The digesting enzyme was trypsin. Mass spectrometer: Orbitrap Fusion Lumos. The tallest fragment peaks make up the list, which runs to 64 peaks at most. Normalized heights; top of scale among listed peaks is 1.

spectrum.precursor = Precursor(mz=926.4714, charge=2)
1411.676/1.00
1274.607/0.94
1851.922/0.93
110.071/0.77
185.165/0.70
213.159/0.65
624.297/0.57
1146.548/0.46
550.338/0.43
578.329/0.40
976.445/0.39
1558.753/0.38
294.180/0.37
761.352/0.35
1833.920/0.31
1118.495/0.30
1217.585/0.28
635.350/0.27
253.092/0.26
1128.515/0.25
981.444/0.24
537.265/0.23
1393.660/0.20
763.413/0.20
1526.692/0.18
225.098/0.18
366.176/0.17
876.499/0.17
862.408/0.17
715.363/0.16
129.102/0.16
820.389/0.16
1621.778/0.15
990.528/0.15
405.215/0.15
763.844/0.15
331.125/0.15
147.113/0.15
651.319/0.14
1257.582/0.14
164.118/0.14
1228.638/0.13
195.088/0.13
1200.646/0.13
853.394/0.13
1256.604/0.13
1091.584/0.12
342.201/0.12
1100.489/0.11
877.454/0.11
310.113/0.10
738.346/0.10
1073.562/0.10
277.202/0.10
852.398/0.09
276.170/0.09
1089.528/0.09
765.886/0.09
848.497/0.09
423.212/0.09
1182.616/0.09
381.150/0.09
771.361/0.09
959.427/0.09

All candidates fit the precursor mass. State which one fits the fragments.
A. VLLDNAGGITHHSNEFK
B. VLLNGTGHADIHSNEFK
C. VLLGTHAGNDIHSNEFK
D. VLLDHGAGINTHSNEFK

Answer: D

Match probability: 0.99
Peak identities:
ion	m/z
Imm-H	110.071
y1-H2O	129.102
y1	147.113
a2	185.165
HG internal	195.088
b2	213.159
HS internal	225.098
DH internal	253.092
y2-H2O	276.170
y2	294.180
DHG internal	310.113
SNE internal	331.125
LLD internal	342.201
LDH internal	366.176
DHGA internal	381.150
y3-H2O	405.215
y4	537.265
b5	578.329
y5	624.297
b6	635.350
b14++	715.363
y6	761.352
b8	763.413
y14++	763.844
b15-NH3++	771.361
y15++	820.389
a9	848.497
y7	862.408
b9	876.499
y8-NH3	959.427
y8	976.445
b10	990.528
b11-H2O	1073.562
y9	1089.528
b11	1091.584
y10	1146.548
a12	1200.646
y11	1217.585
b12	1228.638
y12-H2O	1256.604
y12-NH3	1257.582
y12	1274.607
y13-H2O	1393.660
y13	1411.676
y14	1526.692
b15	1558.753
y15-H2O	1621.778
prec	1851.922